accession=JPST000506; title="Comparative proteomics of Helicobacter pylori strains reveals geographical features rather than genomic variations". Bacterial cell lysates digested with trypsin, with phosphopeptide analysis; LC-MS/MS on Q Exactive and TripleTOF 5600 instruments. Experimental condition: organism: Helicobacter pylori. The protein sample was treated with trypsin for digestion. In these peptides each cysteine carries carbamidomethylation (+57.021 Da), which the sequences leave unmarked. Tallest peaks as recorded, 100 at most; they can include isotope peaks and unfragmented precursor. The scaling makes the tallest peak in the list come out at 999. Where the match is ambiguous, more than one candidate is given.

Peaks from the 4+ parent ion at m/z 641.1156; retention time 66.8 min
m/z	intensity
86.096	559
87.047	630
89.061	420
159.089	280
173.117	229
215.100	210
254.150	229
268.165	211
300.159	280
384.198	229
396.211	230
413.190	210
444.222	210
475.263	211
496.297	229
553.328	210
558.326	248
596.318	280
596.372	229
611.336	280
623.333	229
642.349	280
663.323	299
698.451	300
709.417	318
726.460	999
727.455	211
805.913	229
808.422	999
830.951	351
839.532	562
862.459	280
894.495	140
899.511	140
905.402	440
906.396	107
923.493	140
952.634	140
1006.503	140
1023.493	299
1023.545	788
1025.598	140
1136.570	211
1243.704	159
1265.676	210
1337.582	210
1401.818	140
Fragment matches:
mz,ion
808.42,y7
726.46,b8
839.53,b9 +L
952.63,b10 +L
396.21,y7-NH3^2
1006.50,y9-NH3
709.42,b8-NH3
698.45,a8
86.10,imm. L/I
159.09,imm. W
Best hit: KGSVILGALLSSLWLTNPLNAHEK
Certainty: 0.60